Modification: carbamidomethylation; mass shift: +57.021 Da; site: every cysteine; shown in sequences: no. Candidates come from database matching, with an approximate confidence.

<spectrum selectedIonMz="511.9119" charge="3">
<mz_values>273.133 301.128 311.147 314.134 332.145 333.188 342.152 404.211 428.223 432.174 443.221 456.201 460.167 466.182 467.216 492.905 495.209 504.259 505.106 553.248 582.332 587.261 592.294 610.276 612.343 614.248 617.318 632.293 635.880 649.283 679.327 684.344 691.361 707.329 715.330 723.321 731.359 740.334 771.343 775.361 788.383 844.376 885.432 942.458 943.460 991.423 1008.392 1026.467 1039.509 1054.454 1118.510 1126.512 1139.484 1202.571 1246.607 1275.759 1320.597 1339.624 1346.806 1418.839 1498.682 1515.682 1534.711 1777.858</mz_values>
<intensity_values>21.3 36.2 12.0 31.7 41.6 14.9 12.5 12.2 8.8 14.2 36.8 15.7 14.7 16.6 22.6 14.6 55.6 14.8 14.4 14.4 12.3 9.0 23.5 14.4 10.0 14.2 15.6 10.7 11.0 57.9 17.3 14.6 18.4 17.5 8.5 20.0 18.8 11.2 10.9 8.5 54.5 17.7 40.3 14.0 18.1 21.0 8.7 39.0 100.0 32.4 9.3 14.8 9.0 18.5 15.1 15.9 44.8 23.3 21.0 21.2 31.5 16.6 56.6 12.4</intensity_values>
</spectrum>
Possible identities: {"GHHYPGPGNHFWK": 0.99}
Molecular formula: C73H92N22O16
Calculated monoisotopic mass: 1532.7062 Da
Mass error: +5.0 ppm
Share of listed intensity explained: 51%
Cleavages seen: 11 of 12
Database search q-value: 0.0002
Order not fixed by the main ion series: W12-K13
Ion assignments:
* 1039.51 = y9
* 649.28 = b6
* 495.21 = b4
* 788.38 = y6
* 332.15 = b3
* 885.43 = y7
* 1026.47 = a10
* 443.22 = y7(2+)
* 301.13 = int. HY
* 1054.45 = b10
* 314.13 = b3-H2O
* 1339.62 = y11
* 467.22 = a4
* 273.13 = int. HY-CO
* 731.36 = y5
* 1202.57 = y10
* 456.20 = int. GNHF
* 617.32 = y4
* 333.19 = y2
* 492.91 = y12(3+)
* 553.25 = int. PGNHF
* 942.46 = y8

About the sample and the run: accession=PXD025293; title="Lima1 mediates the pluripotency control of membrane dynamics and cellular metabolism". Sample origin: Mus musculus. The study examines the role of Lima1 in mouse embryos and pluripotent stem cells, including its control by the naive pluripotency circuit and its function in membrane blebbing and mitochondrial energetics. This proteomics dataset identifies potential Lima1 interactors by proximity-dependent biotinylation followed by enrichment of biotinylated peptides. Proximity-biotinylated lysates (1 mg) digested with LysC/trypsin; biotinylated peptides enriched with anti-biotin antibody beads; C18 Stage tips; nanoElute C18 90 min gradient; timsTOF Pro positive mode PASEF. Recorded for this sample: treatment: proximity-dependent biotinylation of Lima1 interactors; extract: anti-biotin antibody enrichment of biotinylated peptides. The peptides result from digestion with trypsin. Instrument | timsTOF Pro. Charge deconvolution was applied to those fragments whose charge was readable.